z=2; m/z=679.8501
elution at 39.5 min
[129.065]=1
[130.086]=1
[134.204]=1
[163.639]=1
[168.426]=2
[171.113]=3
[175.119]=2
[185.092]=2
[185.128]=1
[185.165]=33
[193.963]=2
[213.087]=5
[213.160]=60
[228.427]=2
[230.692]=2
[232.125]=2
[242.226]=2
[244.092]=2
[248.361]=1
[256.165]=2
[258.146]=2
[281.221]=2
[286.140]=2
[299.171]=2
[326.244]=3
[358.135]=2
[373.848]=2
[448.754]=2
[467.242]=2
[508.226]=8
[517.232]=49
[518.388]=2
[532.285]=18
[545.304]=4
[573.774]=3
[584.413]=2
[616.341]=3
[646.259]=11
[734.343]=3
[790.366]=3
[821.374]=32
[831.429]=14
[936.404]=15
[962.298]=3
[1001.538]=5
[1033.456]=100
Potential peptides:
1. VLIPDSSDSGAAAR, probability 99%
Formula: C56H95N17O22; Precursor error: +1.4 ppm; Intensity explained: 80%; Bond coverage: 7 of 13; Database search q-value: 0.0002; From protein: Efflux transporter periplasmic adaptor subunit (THSYN_13845, A0A2K8U8Q1); Residues: 301-314; Residues whose order the peaks leave open: V1-L2, S7-D8, S9-A13
Ion assignments:
y11 1033.456
b2 213.160
y11++ 517.232
a2 185.165
y9 821.374
y6 532.285
y10 936.404
y11-H2O++ 508.226
internal PD 213.087
y8 734.343
b3 326.244
y12++ 573.774
y1 175.119
internal PD-CO 185.092
internal GA 129.065

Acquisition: Sample organism: Candidatus Thiodictyon syntrophicum str. Cad16. Recorded for this sample: strain: Cad16T; genome: GCA_002813775.1; material: cells from in situ dialysis bag culture; medium: autotrophic Pfennig's medium II; setting: Lake Cadagno chemocline, in situ. Digested with trypsin. The measurements used Q Exactive as the mass spectrometer and HCD for fragmentation.